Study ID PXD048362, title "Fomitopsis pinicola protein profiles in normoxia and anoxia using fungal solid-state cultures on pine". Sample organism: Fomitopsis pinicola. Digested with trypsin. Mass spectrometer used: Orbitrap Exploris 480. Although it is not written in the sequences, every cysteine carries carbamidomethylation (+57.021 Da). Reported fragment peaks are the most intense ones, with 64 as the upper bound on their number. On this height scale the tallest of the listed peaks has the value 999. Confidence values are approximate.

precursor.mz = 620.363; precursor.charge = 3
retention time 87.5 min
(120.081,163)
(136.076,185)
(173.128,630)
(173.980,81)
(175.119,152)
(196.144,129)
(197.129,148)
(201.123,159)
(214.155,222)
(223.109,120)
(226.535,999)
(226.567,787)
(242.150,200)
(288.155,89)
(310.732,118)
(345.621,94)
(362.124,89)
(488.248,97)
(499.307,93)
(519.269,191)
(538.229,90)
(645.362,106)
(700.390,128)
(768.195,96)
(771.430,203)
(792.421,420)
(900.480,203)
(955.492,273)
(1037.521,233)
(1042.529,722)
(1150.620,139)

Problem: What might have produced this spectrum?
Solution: {"QILLQILHEAVIESPR": 0.99}

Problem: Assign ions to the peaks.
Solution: y9 = 1037.521, a2 = 214.155, y7 = 771.430, y8 = 900.480, b2 = 242.150, y9 2+ = 519.269, y1 = 175.119, y10 = 1150.620, y6 = 700.390, y4 = 488.248

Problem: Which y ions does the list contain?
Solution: y1, y4, y6, y7, y8, y9 and y10.